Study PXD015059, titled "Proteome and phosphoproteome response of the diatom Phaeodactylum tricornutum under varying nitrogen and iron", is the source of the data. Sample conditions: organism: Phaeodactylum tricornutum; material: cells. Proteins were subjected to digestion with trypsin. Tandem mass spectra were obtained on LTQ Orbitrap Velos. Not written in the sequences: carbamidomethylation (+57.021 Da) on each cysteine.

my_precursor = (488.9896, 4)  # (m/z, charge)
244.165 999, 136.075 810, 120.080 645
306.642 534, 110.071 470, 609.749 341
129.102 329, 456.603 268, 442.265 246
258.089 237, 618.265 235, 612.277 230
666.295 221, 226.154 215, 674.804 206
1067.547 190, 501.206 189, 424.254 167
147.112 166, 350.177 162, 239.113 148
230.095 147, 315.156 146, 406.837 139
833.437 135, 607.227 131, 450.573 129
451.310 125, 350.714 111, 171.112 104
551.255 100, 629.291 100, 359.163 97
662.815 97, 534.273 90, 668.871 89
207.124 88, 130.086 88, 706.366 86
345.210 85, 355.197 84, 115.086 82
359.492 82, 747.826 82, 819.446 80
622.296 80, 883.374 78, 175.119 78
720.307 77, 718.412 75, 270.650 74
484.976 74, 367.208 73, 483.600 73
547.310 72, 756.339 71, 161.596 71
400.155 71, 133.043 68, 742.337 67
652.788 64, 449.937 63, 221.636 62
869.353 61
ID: KTHFDPCPHDLYPTPK
Match confidence: 99%
Other candidates: nothing close
Calculated monoisotopic mass: 1951.9251 Da
Explained intensity: 76%
Measured neutral mass: 1951.929 Da
Order not shown by the fragments: K1-H3, F4-D5, P6-C7, P8-H9
Marked peaks: immonium H at 110.071, immonium F at 120.080, y1-H2O at 129.102, y1-NH3 at 130.086, immonium C(cam) at 133.043, immonium Y at 136.075, y1 at 147.112, y4++ at 221.636, y2-H2O at 226.154, int PC-CO at 230.095, int TH at 239.113, y2 at 244.165, int PC at 258.089, b5-NH3++ at 306.642, b5++ at 315.156, y3 at 345.210, b3-NH3 at 350.177, b3 at 367.208, y4-H2O at 424.254, y4 at 442.265, int THFD at 501.206, y9++ at 534.273, int PCPHD at 607.227, b10-NH3++ at 609.749, b5-NH3 at 612.277, b10++ at 618.265, y11++ at 662.815, b11-NH3++ at 666.295, b11++ at 674.804, y6 at 718.412, int PCPHDL at 720.307, b12-NH3++ at 747.826, b12++ at 756.339, y7 at 833.437, b7-NH3 at 869.353, y9 at 1067.547